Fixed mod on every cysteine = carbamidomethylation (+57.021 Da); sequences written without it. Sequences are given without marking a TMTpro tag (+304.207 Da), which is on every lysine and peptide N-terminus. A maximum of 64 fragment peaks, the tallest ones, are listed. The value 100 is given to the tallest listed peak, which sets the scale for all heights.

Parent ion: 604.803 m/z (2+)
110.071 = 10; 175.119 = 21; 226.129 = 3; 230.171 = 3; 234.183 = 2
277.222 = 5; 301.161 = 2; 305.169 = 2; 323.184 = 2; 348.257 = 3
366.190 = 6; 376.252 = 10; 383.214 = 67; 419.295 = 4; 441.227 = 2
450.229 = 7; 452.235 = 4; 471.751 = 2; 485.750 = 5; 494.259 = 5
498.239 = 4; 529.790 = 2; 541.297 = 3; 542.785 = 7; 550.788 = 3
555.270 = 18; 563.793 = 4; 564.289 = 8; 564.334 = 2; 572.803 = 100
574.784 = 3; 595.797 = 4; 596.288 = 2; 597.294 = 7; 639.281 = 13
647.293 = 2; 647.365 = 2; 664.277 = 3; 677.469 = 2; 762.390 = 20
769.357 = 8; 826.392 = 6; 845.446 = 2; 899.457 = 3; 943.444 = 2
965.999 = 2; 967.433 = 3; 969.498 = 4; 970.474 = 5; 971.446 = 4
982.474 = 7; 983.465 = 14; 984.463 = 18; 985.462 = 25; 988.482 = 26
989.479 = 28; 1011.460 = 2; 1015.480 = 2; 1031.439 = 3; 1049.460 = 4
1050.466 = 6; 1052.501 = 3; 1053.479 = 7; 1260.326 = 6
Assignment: ASTM(+15.99)DHAR [almost certain]
Mods: oxidation on M4; Chemical formula: C42[13C]7H82N14[15N]2O17S; Calculated mass: 1207.5940 Da; Explained intensity: 48%; From protein: Myelin basic protein (MBP, P02686); Organism: Homo sapiens; Neutral mass: 1207.591 Da; Order not fixed by the main ion series: S2-T3, H6-A7
Annotation: {"y1": 175.119, "y3": 383.214, "y4": 498.239, "b1": 376.252, "b3": 564.334, "b5": 826.392, "y3-NH3": 366.190, "y7-CH4SO": 769.357, "b4-CH4SO": 647.365, "b5-CH4SO": 762.390, "b6-CH4SO": 899.457, "a1": 348.257, "precursor-CH4SO++": 572.803, "precursor-H2O++": 595.797, "precursor-NH3++": 596.288, "imm(H)": 110.071}

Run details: The sample comes from Homo sapiens. Experimental condition: run type: fraction series; material: spinal cord tissue; extract: high-pH reversed-phase peptide fraction; fraction: 49. Protein cleavage by trypsin. The instrument was Orbitrap Astral, and the fragmentation method was HCD.